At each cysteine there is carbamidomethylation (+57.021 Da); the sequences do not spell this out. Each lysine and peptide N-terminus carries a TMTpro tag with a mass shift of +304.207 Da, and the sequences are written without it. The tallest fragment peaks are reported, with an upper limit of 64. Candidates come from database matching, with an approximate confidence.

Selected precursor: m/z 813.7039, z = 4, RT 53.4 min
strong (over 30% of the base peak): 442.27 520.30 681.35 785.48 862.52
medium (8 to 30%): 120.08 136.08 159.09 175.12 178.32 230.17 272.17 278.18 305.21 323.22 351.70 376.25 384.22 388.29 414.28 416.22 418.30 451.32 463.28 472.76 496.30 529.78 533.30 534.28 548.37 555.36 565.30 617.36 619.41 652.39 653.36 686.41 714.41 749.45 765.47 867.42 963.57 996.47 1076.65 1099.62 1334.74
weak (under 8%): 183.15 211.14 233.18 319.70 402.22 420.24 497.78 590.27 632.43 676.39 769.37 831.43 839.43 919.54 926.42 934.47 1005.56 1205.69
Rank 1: HLM[Oxidation]ELNALDKQEELTPLGVHLAR
Chance of being right: 99%
Modifications: oxidation on M3
Mass error: -3.9 ppm
Cleavages seen: 17 of 22
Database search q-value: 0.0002
Protein match: ATP-dependent DNA/RNA helicase DHX36 (DHX36, Q9H2U1)
Protein positions: 673-695
Organism: Homo sapiens
Neutral mass: 3250.786 Da
Order taken from the database: D9-Q11, G18-V19, H20-A22
Assignments: 175.12 y1, 278.18 b2²⁺, 305.21 cleaved tag, 351.70 b3²⁺, 414.28 a1, 416.22 b4²⁺, 442.27 b1, 472.76 b5²⁺, 496.30 y4, 529.78 b6²⁺, 555.36 b2, 565.30 b7²⁺, 652.39 y6, 676.39 DKQ internal, 765.47 y7, 831.43 b4, 862.52 y8, 963.57 y9, 1005.56 y15²⁺, 1076.65 y10, 1205.69 y11, 1334.74 y12

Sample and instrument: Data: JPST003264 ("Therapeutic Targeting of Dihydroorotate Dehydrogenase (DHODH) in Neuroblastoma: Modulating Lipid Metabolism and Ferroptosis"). The sample was obtained from Homo sapiens. Conditions of this sample: strain: SK-N-BE(2)C; material: cells; medium: DMEM with 10% fetal bovine serum; mixed conditions: Regorafenib vs DMSO vehicle, DHODH shRNA knockdown vs LacZ control; fraction: fraction 7. The proteins underwent trypsin digestion. Measured on Orbitrap Fusion Lumos (HCD).